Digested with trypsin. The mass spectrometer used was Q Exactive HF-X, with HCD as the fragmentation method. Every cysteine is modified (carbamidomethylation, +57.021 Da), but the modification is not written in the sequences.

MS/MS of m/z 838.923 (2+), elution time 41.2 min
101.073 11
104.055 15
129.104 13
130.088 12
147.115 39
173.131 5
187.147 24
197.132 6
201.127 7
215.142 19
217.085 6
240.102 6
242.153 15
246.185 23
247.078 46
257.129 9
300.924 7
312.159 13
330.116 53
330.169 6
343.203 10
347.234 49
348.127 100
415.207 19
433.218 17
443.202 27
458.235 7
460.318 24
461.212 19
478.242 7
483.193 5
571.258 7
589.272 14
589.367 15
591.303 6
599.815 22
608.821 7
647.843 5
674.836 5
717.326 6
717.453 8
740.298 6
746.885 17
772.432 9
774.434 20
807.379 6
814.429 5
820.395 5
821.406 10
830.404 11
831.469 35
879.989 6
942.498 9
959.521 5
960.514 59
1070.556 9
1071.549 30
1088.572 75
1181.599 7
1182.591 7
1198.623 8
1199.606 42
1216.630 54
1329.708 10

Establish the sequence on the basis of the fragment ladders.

With a charge of 2+, the precursor at m/z 838.923 amounts to 1675.831 Da as a neutral molecule.

y ions read from the C-terminal end; the starting point is water plus a proton (19.018):
y1 147.115: +128.097 = K
y2 246.185: +99.070 = V
y3 347.234: +101.049 = T
y4 460.318: +113.084 = L/I
y5 589.367: +129.049 = E
y7 831.469: +242.102 = a gap (could be N + Q, in either order)
y8 960.514: +129.045 = E
y9 1088.572: +128.058 = Q
y10 1216.630: +128.058 = Q
y11 1329.708: +113.078 = L/I
Subtracting the last y ion from MH+: 347.13 = a gap that this step does not resolve

b ions in order from the N-terminus, measured from a proton (1.007):
b2 247.078: +246.071 = a gap (could be D + M, in either order)
b3 348.127: +101.049 = T
b4 461.212: +113.085 = L/I
b5 589.272: +128.060 = Q
b6 717.326: +128.054 = Q

The steps fix [gap 246.071]TLQQE[gap 242.102]ELTVK, where a mass stands for residues that they leave open. L = Leu or Ile.

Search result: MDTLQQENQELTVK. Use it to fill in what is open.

Gap 246.071 -> MD (246.067)
Gap 242.102 -> NQ (242.102)
Total: 1675.809 Da calculated, 1675.831 Da from the precursor.

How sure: confident, 99%
What each peak is:
101.073,imm Q
104.055,imm M
129.104,y1-H2O
130.088,y1-NH3
147.115,y1
173.131,internal TV-CO
187.147,internal TL-CO
197.132,internal TL-H2O
201.127,internal TV
215.142,internal TL
217.085,internal DT
242.153,internal LQ
246.185,y2
247.078,b2
257.129,internal QQ
312.159,internal DTL-H2O
330.116,b3-H2O
330.169,internal DTL
343.203,internal TLQ
347.234,y3
348.127,b3
433.218,a4
443.202,b4-H2O
460.318,y4
461.212,b4
571.258,b5-H2O
589.272,b5
589.367,y5
599.815,y10-H2O(2+)
608.821,y10(2+)
717.326,b6
830.404,precursor-NH3(2+)
831.469,y7
942.498,y8-H2O
960.514,y8
1070.556,y9-H2O
1071.549,y9-NH3
1088.572,y9
1198.623,y10-H2O
1199.606,y10-NH3
1216.630,y10
1329.708,y11